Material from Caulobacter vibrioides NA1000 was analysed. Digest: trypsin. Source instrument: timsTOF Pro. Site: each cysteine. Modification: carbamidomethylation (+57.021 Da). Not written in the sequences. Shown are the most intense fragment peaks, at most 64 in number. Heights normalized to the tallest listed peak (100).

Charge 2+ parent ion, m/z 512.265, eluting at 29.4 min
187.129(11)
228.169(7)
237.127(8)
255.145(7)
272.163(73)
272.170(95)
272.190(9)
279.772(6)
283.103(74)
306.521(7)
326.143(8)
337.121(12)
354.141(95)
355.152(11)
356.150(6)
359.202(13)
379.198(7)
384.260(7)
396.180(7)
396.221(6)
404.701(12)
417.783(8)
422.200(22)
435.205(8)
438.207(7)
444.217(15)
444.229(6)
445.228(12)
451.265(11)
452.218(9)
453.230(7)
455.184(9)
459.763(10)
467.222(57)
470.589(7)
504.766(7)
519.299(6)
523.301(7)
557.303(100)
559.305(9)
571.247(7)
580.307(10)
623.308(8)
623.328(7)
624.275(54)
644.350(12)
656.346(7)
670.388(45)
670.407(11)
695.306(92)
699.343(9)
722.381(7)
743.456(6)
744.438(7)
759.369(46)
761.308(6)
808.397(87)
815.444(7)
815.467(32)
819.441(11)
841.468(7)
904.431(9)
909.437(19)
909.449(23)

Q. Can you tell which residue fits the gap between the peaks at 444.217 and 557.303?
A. The gap amounts to 113.086; the matching residue is leucine or isoleucine (L/I) at residue mass 113.084.

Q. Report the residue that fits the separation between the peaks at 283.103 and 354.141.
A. Between the peaks lies a gap of 71.038, matching alanine (A), for which the residue mass is 71.037.

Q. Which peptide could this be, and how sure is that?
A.
#1 (pyro)-QGNALIGDPR, 99%

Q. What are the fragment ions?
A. y_2-NH3 (255.145), y_2 (272.170), b_3 (283.103), a_4 (326.143), b_4 (354.141), y_4 (444.217), b_5 (467.222), y_5 (557.303), b_6 (580.307), y_6 (670.388)

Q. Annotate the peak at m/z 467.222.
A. m/z 467.222 is identified as b_5, representing the first 5 residues (QGNAL), charge 1+.

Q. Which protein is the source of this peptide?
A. Beta-lactamase class C family protein (CCNA_00255, A0A0H3C4U3), residues 353 to 362.